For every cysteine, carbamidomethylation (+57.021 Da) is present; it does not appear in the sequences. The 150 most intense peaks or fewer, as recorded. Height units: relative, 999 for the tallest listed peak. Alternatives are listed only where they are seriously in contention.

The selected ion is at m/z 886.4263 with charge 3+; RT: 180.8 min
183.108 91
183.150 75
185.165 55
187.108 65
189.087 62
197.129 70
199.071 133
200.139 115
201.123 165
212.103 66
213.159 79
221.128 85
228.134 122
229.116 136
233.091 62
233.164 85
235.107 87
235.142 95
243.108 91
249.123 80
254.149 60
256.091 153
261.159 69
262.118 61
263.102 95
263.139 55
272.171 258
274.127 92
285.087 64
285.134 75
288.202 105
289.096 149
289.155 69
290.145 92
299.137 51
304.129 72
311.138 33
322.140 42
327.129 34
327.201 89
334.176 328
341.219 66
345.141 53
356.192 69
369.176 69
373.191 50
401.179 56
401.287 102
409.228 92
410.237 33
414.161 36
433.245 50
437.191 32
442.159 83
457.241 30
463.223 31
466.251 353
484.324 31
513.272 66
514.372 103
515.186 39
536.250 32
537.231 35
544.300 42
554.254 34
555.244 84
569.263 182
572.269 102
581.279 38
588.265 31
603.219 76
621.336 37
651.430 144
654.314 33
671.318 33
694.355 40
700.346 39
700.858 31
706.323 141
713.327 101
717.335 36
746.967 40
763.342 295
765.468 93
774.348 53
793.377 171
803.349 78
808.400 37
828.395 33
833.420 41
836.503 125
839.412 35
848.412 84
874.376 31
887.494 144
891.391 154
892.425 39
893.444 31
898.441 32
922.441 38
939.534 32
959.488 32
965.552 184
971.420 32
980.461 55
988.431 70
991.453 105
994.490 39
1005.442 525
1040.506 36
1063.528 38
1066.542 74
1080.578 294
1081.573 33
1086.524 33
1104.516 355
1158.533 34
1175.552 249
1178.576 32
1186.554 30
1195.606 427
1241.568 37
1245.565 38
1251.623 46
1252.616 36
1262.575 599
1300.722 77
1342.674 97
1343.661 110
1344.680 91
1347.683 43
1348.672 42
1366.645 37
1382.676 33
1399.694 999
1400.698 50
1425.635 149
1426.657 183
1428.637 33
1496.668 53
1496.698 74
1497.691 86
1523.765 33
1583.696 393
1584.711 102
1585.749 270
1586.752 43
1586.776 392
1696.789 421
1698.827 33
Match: DTGANLVICQWGFDDEANHLLLR (confidence 99%)
Precursor mass error: -5.0 ppm; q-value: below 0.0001; From protein: T-complex protein 1 subunit epsilon (G4VF75); Location: 299-321; Taxon: Schistosoma mansoni; Residues the ladder does not order: D1-A4, N5-L6, V7-W11, L22-R23
Marked peaks: 288.202 (y2) | 401.287 (y3) | 514.372 (y4) | 651.430 (y5) | 765.468 (y6) | 836.503 (y7) | 965.552 (y8) | 1080.578 (y9) | 1195.606 (y10) | 1342.674 (y11) | 1399.694 (y12) | 700.346 (y12(2+)) | 345.141 (b4) | 572.269 (b6) | 1178.576 (y10-NH3) | 1382.676 (y12-NH3) | 848.412 (y14-H2O(2+)) | 199.071 (b2-H2O) | 256.091 (b3-H2O) | 327.129 (b4-H2O) | 442.159 (b5-NH3) | 554.254 (b6-H2O) | 555.244 (b6-NH3) | 654.314 (b7-NH3) | 1241.568 (b11-NH3) | 189.087 (a2) | 243.108 (internal GAN) | 327.201 (internal NLV) | 356.192 (internal GANL) | 373.191 (internal VIC) | 1081.573 (y9 isotope) | 1400.698 (y12 isotope)
Probable co-eluting peptide: GIYVWDVEGNCYMDFLSAYSAVNQGHCHPR (4+, m/z 887.14): 272.171 (y2) | 334.176 (b3) | 409.228 (y3) | 433.245 (b4) | 569.263 (y4) | 706.323 (y5) | 763.342 (y6) | 833.420 (b7) | 1005.442 (y8) | 1104.516 (y9) | 1175.552 (y10) | 1262.575 (y11) | 1425.635 (y12) | 1696.789 (y15)

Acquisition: The origin of the sample is Schistosoma mansoni. The protease here was trypsin.